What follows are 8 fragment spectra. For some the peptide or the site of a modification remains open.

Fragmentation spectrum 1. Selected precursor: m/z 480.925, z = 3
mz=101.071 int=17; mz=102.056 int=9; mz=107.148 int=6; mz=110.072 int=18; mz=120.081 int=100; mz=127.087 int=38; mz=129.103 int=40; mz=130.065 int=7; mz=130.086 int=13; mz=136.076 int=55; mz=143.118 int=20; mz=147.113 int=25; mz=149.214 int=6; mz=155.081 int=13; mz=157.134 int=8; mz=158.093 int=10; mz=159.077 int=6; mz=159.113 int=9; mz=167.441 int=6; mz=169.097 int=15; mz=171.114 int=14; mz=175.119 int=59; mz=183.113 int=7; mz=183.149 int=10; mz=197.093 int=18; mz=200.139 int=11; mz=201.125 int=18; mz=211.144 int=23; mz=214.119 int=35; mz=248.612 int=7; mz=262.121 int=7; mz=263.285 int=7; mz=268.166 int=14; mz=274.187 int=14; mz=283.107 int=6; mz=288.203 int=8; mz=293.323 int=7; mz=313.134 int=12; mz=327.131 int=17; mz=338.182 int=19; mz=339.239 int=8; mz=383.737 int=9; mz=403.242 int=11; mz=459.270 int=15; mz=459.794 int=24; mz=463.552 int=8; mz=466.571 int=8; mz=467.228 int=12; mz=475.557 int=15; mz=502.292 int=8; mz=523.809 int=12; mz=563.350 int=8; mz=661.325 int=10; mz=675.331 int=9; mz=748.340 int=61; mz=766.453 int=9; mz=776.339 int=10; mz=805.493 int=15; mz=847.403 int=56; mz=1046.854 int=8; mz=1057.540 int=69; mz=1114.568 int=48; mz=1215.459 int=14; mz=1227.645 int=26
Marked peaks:
175.119 y1+ +R
338.182 y2+ +Y
467.228 y3+ +E
748.340 y5+ +SH(cam)
847.403 y6+ +V
1057.540 y8+ +PL
1114.568 y9+ +G
1227.645 y10+ +L
214.119 b2+ +VN
158.093 y1-NH3+
197.093 b2-NH3+
127.087 GP-CO internal
143.118 LG-CO internal
155.081 GP internal
171.114 LG internal
183.149 PL-CO internal
211.144 PL internal
268.166 LGP internal
102.056 immonium E
110.072 immonium H
136.076 immonium Y
Proposed sequence: VNLGPLVSH(cam)EYR
Posterior probability: 70%
Could also be: none of these - 30%
Measured neutral mass: 1439.753 Da

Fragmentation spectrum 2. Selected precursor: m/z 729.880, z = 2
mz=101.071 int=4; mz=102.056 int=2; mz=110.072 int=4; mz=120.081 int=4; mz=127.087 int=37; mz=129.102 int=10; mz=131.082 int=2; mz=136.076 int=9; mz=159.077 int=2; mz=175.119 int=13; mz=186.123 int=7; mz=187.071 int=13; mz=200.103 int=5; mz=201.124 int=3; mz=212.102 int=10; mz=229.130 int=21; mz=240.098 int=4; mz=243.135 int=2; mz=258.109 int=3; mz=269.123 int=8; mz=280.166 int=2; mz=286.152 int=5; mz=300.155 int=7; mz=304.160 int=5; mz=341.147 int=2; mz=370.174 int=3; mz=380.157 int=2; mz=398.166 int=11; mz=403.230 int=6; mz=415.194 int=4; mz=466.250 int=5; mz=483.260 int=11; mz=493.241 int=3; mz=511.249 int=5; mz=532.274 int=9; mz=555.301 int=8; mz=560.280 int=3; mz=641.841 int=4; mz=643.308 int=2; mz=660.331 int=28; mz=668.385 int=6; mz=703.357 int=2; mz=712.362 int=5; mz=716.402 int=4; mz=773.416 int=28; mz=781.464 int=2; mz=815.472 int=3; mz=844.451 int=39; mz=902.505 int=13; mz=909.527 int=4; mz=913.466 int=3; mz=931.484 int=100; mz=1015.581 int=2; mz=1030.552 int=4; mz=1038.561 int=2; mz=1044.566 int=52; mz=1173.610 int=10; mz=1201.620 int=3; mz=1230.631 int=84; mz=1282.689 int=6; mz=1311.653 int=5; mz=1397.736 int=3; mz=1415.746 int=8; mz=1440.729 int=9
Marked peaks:
175.119 y1+ +R
304.160 y2+ +E
403.230 y3+ +V
532.274 y4+ +E
660.331 y5+ +Q
773.416 y6+ +I
844.451 y7+ +A
931.484 y8+ +S
466.250 y8++
1044.566 y9+ +L
1173.610 y10+ +E
1230.631 y11+ +G
229.130 b2+ +GK(carb)
286.152 b3+ +G
415.194 b4+ +E
643.308 y5-NH3+
913.466 y8-H2O+
212.102 b2-NH3+
269.123 b3-NH3+
398.166 b4-NH3+
511.249 b5-NH3+
131.082 SA-CO internal
159.077 SA internal
187.071 GE internal
201.124 LS internal
240.098 QE-H2O internal
243.135 EL internal
258.109 QE internal
300.155 GEL internal
101.071 immonium Q
102.056 immonium E
Proposed sequence: GK(carb)GELSAIQEVER
Posterior probability: 90%
Could also be: none
Measured neutral mass: 1457.745 Da

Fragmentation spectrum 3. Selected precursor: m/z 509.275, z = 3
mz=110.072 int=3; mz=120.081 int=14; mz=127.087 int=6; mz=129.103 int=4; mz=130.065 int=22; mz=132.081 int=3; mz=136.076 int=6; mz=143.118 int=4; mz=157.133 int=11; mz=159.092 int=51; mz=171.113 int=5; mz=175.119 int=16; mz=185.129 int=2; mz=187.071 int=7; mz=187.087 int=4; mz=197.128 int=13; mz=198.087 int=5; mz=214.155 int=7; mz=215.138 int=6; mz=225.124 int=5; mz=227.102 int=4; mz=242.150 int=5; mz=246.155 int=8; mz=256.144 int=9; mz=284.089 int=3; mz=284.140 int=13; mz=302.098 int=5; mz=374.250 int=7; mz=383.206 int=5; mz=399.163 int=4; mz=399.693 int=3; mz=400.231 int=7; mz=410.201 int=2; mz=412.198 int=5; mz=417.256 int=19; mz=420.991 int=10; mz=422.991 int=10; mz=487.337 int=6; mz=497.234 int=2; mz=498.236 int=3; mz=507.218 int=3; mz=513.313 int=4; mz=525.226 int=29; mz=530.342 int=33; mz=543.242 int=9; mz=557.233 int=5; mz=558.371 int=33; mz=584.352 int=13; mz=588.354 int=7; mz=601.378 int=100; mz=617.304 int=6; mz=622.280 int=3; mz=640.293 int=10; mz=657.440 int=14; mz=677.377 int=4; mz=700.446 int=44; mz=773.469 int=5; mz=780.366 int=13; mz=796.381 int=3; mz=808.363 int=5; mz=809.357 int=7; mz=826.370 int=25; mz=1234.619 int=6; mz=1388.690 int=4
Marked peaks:
175.119 y1+ +R
246.155 y2+ +A
417.256 y3+ +K(carb)
530.342 y4+ +I
601.378 y5+ +A
700.446 y6+ +V
242.150 b2+ +QL
543.242 b5+ +GED
640.293 b6+ +P
826.370 b7+ +W
400.231 y3-NH3+
513.313 y4-NH3+
584.352 y5-NH3+
225.124 b2-NH3+
410.201 b4-H2O+
525.226 b5-H2O+
622.280 b6-H2O+
808.363 b7-H2O+
214.155 a2+
143.118 LG-CO internal
157.133 AI-CO internal
171.113 LG internal
185.129 AI internal
187.071 GE internal
256.144 PW-CO internal
284.089 GED-H2O internal
284.140 PW internal
302.098 GED internal
383.206 PWV internal
399.163 DPW internal
498.236 DPWV internal
159.092 immonium W
Proposed sequence: QLGEDPWVAIK(carb)AR
Posterior probability: 90%
Could also be: none
Measured neutral mass: 1524.803 Da

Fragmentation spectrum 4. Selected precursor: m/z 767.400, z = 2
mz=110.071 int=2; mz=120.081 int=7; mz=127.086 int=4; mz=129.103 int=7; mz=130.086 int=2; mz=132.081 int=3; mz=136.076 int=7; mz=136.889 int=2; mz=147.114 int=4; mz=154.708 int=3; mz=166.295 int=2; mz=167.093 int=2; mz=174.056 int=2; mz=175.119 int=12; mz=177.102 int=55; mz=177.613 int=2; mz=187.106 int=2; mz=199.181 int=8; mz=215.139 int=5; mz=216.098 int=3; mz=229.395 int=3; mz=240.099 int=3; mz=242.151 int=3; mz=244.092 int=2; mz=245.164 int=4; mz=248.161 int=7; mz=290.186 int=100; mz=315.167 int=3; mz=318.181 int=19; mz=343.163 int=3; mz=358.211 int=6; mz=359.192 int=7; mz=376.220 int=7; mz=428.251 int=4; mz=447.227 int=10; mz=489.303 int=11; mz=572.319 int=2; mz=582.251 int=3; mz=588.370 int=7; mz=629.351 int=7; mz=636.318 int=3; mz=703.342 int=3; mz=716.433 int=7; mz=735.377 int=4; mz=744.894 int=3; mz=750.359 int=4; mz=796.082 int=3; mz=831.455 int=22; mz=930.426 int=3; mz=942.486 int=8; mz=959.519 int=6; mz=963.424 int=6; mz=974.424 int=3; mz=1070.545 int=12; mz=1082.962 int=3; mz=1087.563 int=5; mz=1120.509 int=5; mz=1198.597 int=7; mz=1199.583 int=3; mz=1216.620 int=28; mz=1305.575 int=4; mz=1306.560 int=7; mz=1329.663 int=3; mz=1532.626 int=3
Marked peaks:
147.114 y1+ +K
248.161 y2+ +T
831.455 y7+
959.519 y8+ +Q
1087.563 y9+ +Q
1216.620 y10+ +E
318.181 b2+ +(cam)-FL
447.227 b3+ +E
703.342 b5+ +QQ
129.103 y1-H2O+
130.086 y1-NH3+
359.192 y3-H2O+
942.486 y8-NH3+
1070.545 y9-NH3+
1198.597 y10-H2O+
1199.583 y10-NH3+
177.102 a1+
290.186 a2+
120.081 immonium F
Proposed sequence: (cam)-FLEQQNQVLETK
Posterior probability: 65%
Could also be: none of these - 35%
Measured neutral mass: 1532.785 Da

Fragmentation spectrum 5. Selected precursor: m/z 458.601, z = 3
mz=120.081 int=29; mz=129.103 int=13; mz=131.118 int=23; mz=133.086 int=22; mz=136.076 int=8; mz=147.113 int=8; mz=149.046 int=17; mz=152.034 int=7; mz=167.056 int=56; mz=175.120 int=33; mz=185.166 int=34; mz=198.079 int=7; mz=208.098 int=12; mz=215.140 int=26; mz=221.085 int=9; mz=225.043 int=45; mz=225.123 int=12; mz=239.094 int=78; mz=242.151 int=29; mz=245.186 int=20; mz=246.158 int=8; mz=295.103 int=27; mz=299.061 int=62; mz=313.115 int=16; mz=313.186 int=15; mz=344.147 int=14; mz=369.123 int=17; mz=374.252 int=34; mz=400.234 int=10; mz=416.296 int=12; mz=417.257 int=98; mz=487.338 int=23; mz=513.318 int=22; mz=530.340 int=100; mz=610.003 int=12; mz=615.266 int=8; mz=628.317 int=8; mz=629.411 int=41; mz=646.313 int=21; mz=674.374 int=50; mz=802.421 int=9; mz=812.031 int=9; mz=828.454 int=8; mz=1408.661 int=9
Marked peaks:
175.120 y1+ +R
417.257 y3+ +AK(carb)
530.340 y4+ +I
629.411 y5+ +V
242.151 b2+ +LQ
313.186 b3+ +A
646.313 b6+ +FEG
400.234 y3-NH3+
513.318 y4-NH3+
225.123 b2-NH3+
628.317 b6-H2O+
120.081 immonium F
Proposed sequence: LQAFEGVVIAK(carb)R
Posterior probability: 90%
Could also be: none
Measured neutral mass: 1372.781 Da

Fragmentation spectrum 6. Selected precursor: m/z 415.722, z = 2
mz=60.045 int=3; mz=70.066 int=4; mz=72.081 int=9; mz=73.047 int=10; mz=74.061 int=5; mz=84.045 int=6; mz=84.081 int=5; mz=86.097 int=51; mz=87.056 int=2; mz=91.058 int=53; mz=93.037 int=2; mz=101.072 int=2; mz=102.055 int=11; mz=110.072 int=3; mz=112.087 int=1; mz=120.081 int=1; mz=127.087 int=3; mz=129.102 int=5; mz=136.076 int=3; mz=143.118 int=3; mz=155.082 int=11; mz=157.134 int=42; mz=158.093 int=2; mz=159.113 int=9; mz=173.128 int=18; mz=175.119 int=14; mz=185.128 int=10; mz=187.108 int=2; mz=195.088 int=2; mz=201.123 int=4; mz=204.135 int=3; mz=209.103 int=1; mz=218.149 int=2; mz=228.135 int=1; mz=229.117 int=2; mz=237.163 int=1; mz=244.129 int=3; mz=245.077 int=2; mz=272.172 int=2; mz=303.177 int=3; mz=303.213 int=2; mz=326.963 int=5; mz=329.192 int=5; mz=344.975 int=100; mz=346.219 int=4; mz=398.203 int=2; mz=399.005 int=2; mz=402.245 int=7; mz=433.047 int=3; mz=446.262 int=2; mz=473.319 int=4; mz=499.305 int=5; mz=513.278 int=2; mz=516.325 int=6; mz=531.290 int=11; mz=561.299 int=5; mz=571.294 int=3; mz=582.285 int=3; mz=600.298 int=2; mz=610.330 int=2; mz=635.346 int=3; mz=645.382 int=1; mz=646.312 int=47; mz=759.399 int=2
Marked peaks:
175.119 y1+ +R
303.177 y2+ +Q
402.245 y3+ +V
531.290 y4+ +E
646.312 y5+ +D
759.399 y6+ +L
185.128 b2+ +AL
158.093 y1-NH3+
513.278 y4-H2O+
157.134 a2+
72.081 immonium V
84.045 immonium E-H2O
86.097 immonium L/I
101.072 immonium Q
102.055 immonium E
112.087 immonium R-NH3
Proposed sequence: ALDEVQR
Posterior probability: 99%
Could also be: none
Measured neutral mass: 829.429 Da

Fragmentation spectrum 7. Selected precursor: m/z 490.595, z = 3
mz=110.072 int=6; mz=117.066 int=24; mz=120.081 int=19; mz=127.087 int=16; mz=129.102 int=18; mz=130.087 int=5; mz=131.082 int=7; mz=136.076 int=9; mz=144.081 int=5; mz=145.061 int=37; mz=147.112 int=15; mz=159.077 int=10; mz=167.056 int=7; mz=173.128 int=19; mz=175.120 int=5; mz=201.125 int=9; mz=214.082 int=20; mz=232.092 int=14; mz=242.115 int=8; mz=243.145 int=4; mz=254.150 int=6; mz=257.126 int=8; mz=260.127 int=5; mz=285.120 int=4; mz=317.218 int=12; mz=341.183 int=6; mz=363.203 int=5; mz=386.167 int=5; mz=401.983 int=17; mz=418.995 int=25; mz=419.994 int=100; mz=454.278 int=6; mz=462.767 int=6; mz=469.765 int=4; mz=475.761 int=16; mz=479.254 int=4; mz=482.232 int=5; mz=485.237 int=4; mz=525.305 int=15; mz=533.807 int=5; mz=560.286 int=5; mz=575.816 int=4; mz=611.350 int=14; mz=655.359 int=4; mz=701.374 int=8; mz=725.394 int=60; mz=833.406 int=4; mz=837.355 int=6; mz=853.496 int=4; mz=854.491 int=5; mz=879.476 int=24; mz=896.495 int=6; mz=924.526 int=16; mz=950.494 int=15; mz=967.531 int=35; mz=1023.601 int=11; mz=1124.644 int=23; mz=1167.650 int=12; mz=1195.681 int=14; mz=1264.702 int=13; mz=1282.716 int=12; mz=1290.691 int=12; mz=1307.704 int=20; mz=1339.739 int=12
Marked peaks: none made
Proposed sequence: unidentified
Measured neutral mass: 1468.763 Da

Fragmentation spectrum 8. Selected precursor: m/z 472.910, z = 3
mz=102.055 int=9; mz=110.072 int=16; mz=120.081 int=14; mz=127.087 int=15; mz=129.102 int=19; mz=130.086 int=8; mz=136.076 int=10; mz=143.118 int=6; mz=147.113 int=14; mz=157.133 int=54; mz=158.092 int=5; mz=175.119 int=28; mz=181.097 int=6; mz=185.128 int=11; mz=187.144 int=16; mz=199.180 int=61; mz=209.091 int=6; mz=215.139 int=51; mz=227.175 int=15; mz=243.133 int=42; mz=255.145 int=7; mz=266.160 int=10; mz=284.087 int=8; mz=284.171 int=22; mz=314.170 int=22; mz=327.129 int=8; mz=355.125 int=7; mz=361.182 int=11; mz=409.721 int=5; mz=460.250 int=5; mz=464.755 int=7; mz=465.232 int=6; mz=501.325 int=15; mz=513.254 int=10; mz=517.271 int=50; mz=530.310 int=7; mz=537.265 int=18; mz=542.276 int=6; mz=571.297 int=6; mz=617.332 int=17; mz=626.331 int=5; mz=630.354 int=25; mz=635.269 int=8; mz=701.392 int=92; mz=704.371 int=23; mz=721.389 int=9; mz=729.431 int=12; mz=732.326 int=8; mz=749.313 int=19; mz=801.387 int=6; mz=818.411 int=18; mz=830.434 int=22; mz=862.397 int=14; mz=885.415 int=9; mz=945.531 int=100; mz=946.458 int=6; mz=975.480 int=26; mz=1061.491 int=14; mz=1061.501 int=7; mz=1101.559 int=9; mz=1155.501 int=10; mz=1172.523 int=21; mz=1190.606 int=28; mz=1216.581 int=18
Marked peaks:
147.113 y1+ +K
284.171 y2+ +H
530.310 y4+ +FV
617.332 y5+ +S
704.371 y6+ +S
818.411 y7+ +N
946.458 y9+ +GA
1061.501 y10+ +N(deam)
227.175 b2+ +LL
129.102 y1-H2O+
130.086 y1-NH3+
266.160 y2-H2O+
801.387 y7-NH3+
465.232 y9-NH3++
1172.523 y11-H2O+
199.180 a2+
102.055 immonium E
110.072 immonium H
120.081 immonium F
Proposed sequence: LLEN(deam)GANSSFVHK
Posterior probability: 90%
Could also be: none
Measured neutral mass: 1415.708 Da

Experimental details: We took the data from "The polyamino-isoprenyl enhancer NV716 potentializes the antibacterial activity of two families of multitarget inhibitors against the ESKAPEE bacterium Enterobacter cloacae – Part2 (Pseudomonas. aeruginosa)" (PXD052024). Species: Pseudomonas aeruginosa BWHPSA046. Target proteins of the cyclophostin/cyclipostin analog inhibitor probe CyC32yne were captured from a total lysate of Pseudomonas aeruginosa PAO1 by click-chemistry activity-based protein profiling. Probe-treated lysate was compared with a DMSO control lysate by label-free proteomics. Proteolysis: trypsin. Instrument | Q Exactive Plus. Peaks come from MaxQuant's processed lists, in which most multiply charged fragments are given as 1+.